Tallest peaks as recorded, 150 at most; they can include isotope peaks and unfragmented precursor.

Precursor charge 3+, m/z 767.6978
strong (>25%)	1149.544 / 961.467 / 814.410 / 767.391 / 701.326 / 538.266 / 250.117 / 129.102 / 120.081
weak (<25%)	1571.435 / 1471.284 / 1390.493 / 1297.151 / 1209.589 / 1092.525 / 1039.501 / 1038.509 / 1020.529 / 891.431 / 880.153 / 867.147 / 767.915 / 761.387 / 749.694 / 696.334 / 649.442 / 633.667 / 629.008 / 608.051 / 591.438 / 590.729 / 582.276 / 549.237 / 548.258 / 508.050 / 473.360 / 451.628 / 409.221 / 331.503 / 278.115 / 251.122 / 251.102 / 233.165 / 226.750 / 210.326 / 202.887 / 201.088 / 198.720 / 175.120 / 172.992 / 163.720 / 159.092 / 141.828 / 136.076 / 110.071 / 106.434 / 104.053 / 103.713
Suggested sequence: NYAEAKDVFLGMFLYEYAR isolated at M+1
Probability correct: 90%
Competing matches: none
Modifications: none; Monoisotopic mass: 2299.0983 Da; Share of listed intensity explained: 56%; Bond coverage: 12 of 18; From protein: Albumin (ALB, P02768); Residues: 342-360; Neutral mass: 2300.072 Da (M+1 peak)
Peak identities: 104.053 M immonium; 120.081 F immonium; 136.076 Y immonium; 175.120 y1; 201.088 int. AE; 250.117 a2; 251.122 a2 M+1; 278.115 b2; 409.221 y3; 538.266 y4; 549.237 b5; 696.334 y11-H2O++; 701.326 y5; 761.387 prec-H2O+++; 814.410 y6; 891.431 b8; 961.467 y7; 1038.509 b9; 1092.525 y8; 1149.544 y9

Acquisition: Sample organism: Homo sapiens. Protein cleavage by trypsin. Fragmentation was carried out by HCD.